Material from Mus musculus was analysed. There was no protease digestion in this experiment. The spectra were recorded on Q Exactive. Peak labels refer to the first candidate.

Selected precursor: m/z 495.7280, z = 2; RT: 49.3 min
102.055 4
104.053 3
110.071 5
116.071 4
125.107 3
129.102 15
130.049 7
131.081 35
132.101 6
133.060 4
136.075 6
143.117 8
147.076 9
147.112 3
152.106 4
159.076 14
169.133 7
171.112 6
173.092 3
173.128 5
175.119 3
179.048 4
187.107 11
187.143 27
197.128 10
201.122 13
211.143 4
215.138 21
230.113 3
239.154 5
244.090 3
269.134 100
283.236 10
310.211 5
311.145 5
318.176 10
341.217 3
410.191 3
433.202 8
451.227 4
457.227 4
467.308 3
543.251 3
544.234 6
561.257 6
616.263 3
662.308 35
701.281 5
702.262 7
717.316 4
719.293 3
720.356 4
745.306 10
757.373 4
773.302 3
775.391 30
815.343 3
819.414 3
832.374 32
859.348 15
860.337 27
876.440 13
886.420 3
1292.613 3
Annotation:
ion	m/z
y1	132.101
y7	832.374
b2	159.076
b6	616.263
b7	745.306
b8	859.348
y7-NH3	815.343
a2	131.081
a7	717.316
imm. E	102.055
Plausible peptides:
- SAGDREENI [highly likely]
Modifications: none; Share of listed intensity explained: 20%; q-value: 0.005; Precursor neutral mass: 989.441 Da; Residues whose order the peaks leave open: S1-A2, G3-E6